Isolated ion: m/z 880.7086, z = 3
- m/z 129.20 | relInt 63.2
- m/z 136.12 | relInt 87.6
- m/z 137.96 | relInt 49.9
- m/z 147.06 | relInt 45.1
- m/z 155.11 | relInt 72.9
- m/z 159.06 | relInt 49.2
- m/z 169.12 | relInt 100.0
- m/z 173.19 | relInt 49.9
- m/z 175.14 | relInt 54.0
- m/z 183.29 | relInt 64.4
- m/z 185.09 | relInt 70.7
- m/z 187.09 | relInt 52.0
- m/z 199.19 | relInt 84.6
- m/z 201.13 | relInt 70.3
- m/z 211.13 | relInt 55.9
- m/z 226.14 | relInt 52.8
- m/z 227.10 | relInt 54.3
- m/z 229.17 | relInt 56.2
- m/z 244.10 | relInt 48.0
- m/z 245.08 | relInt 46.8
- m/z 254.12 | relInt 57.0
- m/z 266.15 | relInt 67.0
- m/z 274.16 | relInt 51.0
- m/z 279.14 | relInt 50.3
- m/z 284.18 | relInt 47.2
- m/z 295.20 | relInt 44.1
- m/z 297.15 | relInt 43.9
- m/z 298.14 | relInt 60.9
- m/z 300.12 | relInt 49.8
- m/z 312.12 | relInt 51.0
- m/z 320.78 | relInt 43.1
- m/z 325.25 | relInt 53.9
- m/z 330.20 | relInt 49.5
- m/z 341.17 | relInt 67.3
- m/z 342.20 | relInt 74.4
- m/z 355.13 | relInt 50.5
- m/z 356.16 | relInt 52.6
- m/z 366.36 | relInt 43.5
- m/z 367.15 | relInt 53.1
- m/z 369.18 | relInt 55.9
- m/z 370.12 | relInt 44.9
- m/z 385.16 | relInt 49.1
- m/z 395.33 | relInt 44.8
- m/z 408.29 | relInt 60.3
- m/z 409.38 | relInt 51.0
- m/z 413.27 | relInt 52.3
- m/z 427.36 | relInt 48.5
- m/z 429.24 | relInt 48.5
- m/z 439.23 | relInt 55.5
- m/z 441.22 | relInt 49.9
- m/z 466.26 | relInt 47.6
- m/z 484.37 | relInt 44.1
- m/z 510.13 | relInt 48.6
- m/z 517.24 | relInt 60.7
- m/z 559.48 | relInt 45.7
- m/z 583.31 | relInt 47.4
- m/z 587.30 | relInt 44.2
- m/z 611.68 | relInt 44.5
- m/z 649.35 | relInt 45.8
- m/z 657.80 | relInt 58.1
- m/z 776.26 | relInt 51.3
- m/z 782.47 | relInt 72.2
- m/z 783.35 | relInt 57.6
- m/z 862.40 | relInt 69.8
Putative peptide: unknown

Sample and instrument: Organism of origin: Mus musculus. Tandem mass spectra were obtained on Orbitrap Fusion Lumos. Fragment masses are of low resolution, good to about 0.5 m/z.